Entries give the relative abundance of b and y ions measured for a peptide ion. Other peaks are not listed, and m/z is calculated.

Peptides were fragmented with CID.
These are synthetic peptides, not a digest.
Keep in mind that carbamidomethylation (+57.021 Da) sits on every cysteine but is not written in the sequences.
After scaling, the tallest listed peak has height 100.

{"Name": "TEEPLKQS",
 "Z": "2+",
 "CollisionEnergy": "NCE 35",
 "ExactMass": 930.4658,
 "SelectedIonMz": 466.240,
 "ions": [[231.098, 63, "b2"], [234.108, 10, "y2"], [349.690, 2, "b6²⁺"], [351.195, 2, "y6²⁺"], [360.140, 65, "b3"], [362.203, 16, "y3"], [413.719, 19, "b7²⁺"], [457.193, 70, "b4"], [475.287, 1, "y4"], [570.277, 13, "b5"], [572.340, 100, "y5"], [698.372, 26, "b6"], [701.383, 81, "y6"], [826.430, 17, "b7"]]}

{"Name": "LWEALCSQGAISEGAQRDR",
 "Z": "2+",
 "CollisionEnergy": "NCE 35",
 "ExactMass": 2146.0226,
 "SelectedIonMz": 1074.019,
 "ions": [[429.213, 5, "b3"], [500.250, 6, "b4"], [551.784, 2, "y10²⁺"], [574.306, 1, "y4"], [580.294, 2, "y11²⁺"], [613.334, 5, "b5"], [644.324, 5, "y12²⁺"], [645.343, 2, "y5"], [687.840, 7, "y13²⁺"], [702.364, 26, "y6"], [767.855, 7, "y14²⁺"], [773.365, 5, "b6"], [824.397, 7, "y15²⁺"], [831.407, 4, "y7"], [860.397, 88, "b7"], [918.439, 6, "y8"], [924.437, 8, "y17²⁺"], [929.449, 1, "b17²⁺"], [986.963, 7, "b18²⁺"], [988.456, 10, "b8"], [1017.477, 12, "y18²⁺"], [1031.523, 9, "y9"], [1045.477, 14, "b9"], [1102.560, 2, "y10"], [1116.514, 8, "b10"], [1159.581, 6, "y11"], [1229.598, 7, "b11"], [1287.640, 2, "y12"], [1316.630, 2, "b12"], [1445.673, 4, "b13"], [1502.694, 1, "b14"], [1534.703, 2, "y14"], [1647.787, 2, "y15"], [1701.790, 9, "b16"], [1857.891, 8, "b17"], [1972.918, 100, "b18"]]}

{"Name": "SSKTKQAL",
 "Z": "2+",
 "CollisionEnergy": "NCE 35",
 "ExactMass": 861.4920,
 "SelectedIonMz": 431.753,
 "ions": [[132.102, 12, "y1"], [175.071, 23, "b2"], [203.139, 29, "y2"], [230.150, 3, "y4²⁺"], [266.658, 4, "b5²⁺"], [303.166, 19, "b3"], [331.198, 22, "y3"], [344.721, 99, "y6²⁺"], [366.206, 79, "b7²⁺"], [388.237, 40, "y7²⁺"], [404.214, 24, "b4"], [459.293, 20, "y4"], [532.309, 31, "b5"], [560.340, 100, "y5"], [660.367, 30, "b6"], [688.435, 34, "y6"], [731.405, 17, "b7"], [775.467, 2, "y7"]]}